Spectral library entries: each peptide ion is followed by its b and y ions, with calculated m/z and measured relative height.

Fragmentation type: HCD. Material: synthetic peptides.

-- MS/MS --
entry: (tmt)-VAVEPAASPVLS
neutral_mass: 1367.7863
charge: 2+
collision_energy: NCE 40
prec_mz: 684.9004
#peak_mz, Relative intensity %, label
219.134, 6, y2
329.239, 14, b1
400.276, 23, b2
415.255, 3, y4
499.344, 28, b3
628.387, 100, b4
725.440, 4, b5
796.477, 15, b6
867.514, 9, b7
954.546, 9, b8

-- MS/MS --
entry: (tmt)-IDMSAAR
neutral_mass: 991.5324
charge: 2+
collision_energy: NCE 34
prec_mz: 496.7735
#peak_mz, Relative intensity %, label
175.119, 100, y1
246.156, 5, y2
343.254, 18, b1
458.281, 78, b2
535.266, 96, y5
589.322, 22, b3
650.293, 31, y6
676.354, 41, b4
747.391, 79, b5
818.428, 39, b6

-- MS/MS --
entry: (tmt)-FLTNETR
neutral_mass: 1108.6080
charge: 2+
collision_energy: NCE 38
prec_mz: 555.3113
#peak_mz, Relative intensity %, label
175.119, 44, y1
276.167, 100, y2
377.239, 27, b1
405.209, 2, y3
490.323, 17, b2
519.252, 2, y4
591.370, 10, b3
620.300, 4, y5
705.413, 12, b4
733.384, 6, y6
834.456, 14, b5
935.504, 4, b6

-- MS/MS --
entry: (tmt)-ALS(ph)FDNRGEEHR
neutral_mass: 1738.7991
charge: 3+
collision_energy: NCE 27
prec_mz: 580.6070
#peak_mz, Relative intensity %, label
175.119, 10, y1
301.207, 1, b1
312.178, 19, y2
441.220, 2, y3
449.218, 69, y7++
506.731, 2, y8++
557.268, 2, b7++
581.290, 100, b3
627.284, 2, y5
714.822, 8, b10++
783.351, 3, b11++
843.385, 5, b5

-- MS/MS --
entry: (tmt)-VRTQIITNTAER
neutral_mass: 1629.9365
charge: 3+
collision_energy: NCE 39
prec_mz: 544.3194
#peak_mz, Relative intensity %, label
175.119, 100, y1
188.103, 2, y3++
243.174, 13, b2++
293.697, 7, b3++
304.162, 6, y2
329.239, 7, b1
357.727, 24, b4++
375.199, 10, y3
414.269, 23, b5++
470.811, 25, b6++
476.246, 18, y4
485.340, 2, b2
521.335, 29, b7++
578.356, 61, b8++
586.387, 16, b3
590.289, 27, y5
628.880, 37, b9++
651.860, 3, y11++
664.398, 14, b10++
691.337, 73, y6
714.446, 6, b4
728.920, 18, b11++
804.421, 34, y7
827.530, 7, b5
917.505, 9, y8
940.614, 4, b6
1041.662, 1, b7
1045.564, 3, y9
1146.611, 3, y10
1155.705, 2, b8

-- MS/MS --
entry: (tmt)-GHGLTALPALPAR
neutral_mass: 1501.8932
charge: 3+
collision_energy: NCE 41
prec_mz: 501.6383
#peak_mz, Relative intensity %, label
175.119, 21, y1
212.629, 31, b2++
241.140, 42, b3++
246.156, 1, y2
287.192, 7, b1
297.682, 22, b4++
312.695, 7, y6++
343.209, 29, y3
348.206, 19, b5++
383.724, 11, b6++
424.251, 21, b2
440.266, 1, b7++
456.293, 17, y4
481.272, 64, b3
527.330, 28, y5
594.356, 18, b4
624.383, 100, y6
695.404, 14, b5
737.467, 6, y7
766.441, 11, b6
808.504, 6, y8
879.525, 1, b7
909.552, 3, y9

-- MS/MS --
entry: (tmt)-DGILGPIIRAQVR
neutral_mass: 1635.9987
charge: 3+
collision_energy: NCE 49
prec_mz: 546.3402
#peak_mz, Relative intensity %, label
175.119, 84, y1
274.187, 7, y2
345.197, 39, b1
371.738, 1, y6++
402.219, 96, b2
473.283, 28, y4
476.806, 3, y8++
505.317, 6, y9++
515.303, 100, b3
561.859, 4, y10++
582.869, 5, b9++
628.387, 23, b4
629.384, 9, y5
646.912, 9, y12++
685.408, 56, b5
742.468, 1, y6
782.461, 2, b6
895.545, 4, b7
952.605, 1, y8
1009.627, 2, y9
1122.711, 1, y10

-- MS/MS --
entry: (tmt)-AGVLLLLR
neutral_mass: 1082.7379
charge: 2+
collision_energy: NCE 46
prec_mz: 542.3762
#peak_mz, Relative intensity %, label
175.119, 71, y1
288.203, 7, y2
301.207, 10, b1
358.229, 19, b2
401.287, 5, y3
457.297, 66, b3
514.371, 4, y4
570.381, 100, b4
627.455, 4, y5
683.465, 49, b5
726.524, 1, y6
783.545, 8, y7
796.549, 7, b6

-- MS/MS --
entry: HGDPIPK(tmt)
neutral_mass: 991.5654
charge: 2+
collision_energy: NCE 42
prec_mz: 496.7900
#peak_mz, Relative intensity %, label
195.088, 32, b2
310.115, 26, b3
376.276, 11, y1
407.167, 3, b4
473.328, 100, y2
520.251, 3, b5
586.413, 3, y3
683.465, 11, y4
855.514, 1, y6

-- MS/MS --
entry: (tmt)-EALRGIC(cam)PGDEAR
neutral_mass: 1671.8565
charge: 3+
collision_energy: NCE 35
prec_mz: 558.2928
#peak_mz, Relative intensity %, label
175.119, 52, y1
246.156, 57, y2
322.654, 7, y6++
350.221, 9, b4++
359.213, 6, b1
375.199, 33, y3
378.732, 3, b5++
402.669, 4, y7++
430.250, 7, b2
435.274, 4, b6++
515.289, 15, b7++
543.334, 8, b3
547.247, 8, y5
563.816, 3, b8++
592.326, 6, b9++
644.300, 35, y6
649.840, 100, b10++
657.833, 11, y12++
714.361, 58, b11++
749.880, 13, b12++
804.331, 14, y7
974.436, 11, y9

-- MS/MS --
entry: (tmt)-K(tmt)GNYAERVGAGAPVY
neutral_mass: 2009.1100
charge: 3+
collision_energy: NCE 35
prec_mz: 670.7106
#peak_mz, Relative intensity %, label
182.081, 24, y1
281.150, 8, y2
294.218, 3, b1++
322.728, 2, b2++
378.202, 20, y3
379.750, 8, b3++
461.282, 4, b4++
496.800, 6, b5++
561.321, 5, b6++
587.428, 3, b1
639.372, 6, b7++
688.906, 2, b8++
717.417, 2, b9++
752.935, 5, b10++
781.446, 46, b11++
816.965, 100, b12++
865.491, 10, b13++
889.489, 2, y9
915.025, 7, b14++
1018.532, 1, y10
1089.569, 2, y11

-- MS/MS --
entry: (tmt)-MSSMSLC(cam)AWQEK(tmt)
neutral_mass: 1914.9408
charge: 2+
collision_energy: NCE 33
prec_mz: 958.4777
#peak_mz, Relative intensity %, label
361.211, 39, b1
376.276, 100, y1
448.243, 14, b2
505.318, 32, y2
535.275, 19, b3
633.377, 42, y3
666.315, 24, b4
753.347, 20, b5
819.456, 25, y4
866.431, 24, b6
890.493, 15, y5
1026.462, 24, b7
1050.524, 27, y6
1097.499, 23, b8
1250.640, 16, y8
1283.578, 16, b9

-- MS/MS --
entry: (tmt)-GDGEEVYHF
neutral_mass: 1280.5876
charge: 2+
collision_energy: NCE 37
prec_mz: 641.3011
#peak_mz, Relative intensity %, label
166.086, 1, y1
287.192, 2, b1
303.145, 70, y2
402.219, 13, b2
459.240, 3, b3
466.208, 8, y3
558.762, 5, b8++
565.277, 1, y4
588.283, 19, b4
717.325, 100, b5
816.394, 89, b6
979.457, 47, b7